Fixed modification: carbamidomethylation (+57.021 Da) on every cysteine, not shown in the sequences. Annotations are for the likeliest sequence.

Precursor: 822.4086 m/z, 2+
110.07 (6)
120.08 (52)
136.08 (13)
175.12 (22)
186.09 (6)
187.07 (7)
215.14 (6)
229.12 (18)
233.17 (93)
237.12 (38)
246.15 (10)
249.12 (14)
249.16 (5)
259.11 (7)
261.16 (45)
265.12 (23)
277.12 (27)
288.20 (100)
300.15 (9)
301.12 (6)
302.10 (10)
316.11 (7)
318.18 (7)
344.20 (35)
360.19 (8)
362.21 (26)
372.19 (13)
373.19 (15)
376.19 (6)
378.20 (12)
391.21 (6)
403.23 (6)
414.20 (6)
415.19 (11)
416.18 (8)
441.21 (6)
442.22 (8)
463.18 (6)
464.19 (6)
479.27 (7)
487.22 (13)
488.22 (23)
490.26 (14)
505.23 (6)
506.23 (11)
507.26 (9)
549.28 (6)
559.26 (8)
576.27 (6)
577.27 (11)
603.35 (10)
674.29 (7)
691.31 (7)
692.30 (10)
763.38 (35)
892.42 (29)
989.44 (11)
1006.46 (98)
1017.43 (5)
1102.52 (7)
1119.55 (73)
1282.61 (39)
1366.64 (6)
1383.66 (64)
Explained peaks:
175.12: y1 +R
288.20: y2 +I
403.23: y3 +D
490.26: y4 +S
603.35: y5 +L
763.38: y6 +C
892.42: y7 +E
1006.46: y8 +N
1119.55: y9 +L
1282.61: y10 +Y
1383.66: y11 +T
261.16: b2 +FI
362.21: b3 +T
989.44: y8-NH3
1102.52: y9-NH3
1366.64: y11-NH3
344.20: b3-H2O
507.26: b4-H2O
233.17: a2
215.14: int(IT)
229.12: int(DI)
237.12: int(TY-CO)
265.12: int(TY)
360.19: int(ITY-H2O)
378.20: int(ITY)
120.08: imm(F)
136.08: imm(Y)
Peptide call: FITYLNECLSDIR, probability 0.99
PTMs: only the fixed ones | Formula: C73H114N18O23S | Calculated monoisotopic mass: 1642.8025 Da | Error: +0.1 ppm | Intensity explained: 73% | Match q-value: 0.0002 | Measured neutral mass: 1642.803 Da | Order not shown by the fragments: F1-I2

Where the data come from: This one is from Vibrio cholerae O1 biovar El Tor str. N16961. Cells lysed by French Press, membranes pelleted by ultracentrifugation, SDS-PAGE gel cut into 10 bands, in-gel trypsin digestion, nanoLC-MS/MS on Orbitrap Fusion Lumos, data-dependent acquisition. Recorded for this sample: strain: N16961; material: membrane fraction; fraction: gel band 10. Digest: trypsin. Mass spectrometer: Orbitrap Fusion Lumos.